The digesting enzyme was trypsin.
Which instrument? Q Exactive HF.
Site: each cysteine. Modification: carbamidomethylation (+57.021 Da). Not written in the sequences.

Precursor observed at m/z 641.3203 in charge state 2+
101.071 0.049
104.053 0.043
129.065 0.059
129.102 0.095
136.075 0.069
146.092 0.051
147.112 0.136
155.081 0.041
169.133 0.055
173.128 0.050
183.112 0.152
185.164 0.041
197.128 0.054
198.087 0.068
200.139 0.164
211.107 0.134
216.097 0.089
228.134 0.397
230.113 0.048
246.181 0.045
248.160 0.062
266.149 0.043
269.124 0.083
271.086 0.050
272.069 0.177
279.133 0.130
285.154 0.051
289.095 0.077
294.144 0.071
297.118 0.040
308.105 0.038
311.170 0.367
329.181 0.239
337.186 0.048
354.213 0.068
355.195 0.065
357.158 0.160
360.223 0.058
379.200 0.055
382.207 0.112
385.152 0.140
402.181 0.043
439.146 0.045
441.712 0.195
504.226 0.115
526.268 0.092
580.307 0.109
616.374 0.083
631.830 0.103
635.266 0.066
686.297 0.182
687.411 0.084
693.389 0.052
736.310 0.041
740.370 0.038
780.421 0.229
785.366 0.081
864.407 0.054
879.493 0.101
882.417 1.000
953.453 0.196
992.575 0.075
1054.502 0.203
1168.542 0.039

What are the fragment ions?
147.112: y1; 248.160: y2; 379.200: y3; 526.268: y4; 686.297: y5; 785.366: y6; 882.417: y7; 441.712: y7²⁺; 953.453: y8; 1054.502: y9; 1168.542: y10; 228.134: b2; 329.181: b3; 129.102: y1-H2O; 864.407: y7-H2O; 211.107: b2-NH3; 311.170: b3-H2O; 382.207: b4-H2O; 200.139: a2; 169.133: int PV-CO; 197.128: int PV; 198.087: int NT-H2O; 216.097: int NT; 308.105: int CF; 357.158: int PVC; 439.146: int CFM; 504.226: int PVCF; 635.266: int PVCFM; 736.310: int PVCFMT; 104.053: Imm-M

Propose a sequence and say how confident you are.
1. LNTAPVCFMTK 99%
Apparently also in the isolation window: QCLVSLGYNVK, charge 2, m/z 640.84; its peaks: 246.181: y2; 289.095: b2; 360.223: y3; 402.181: b3; 580.307: y5; 693.389: y6; 780.421: y7; 879.493: y8; 992.575: y9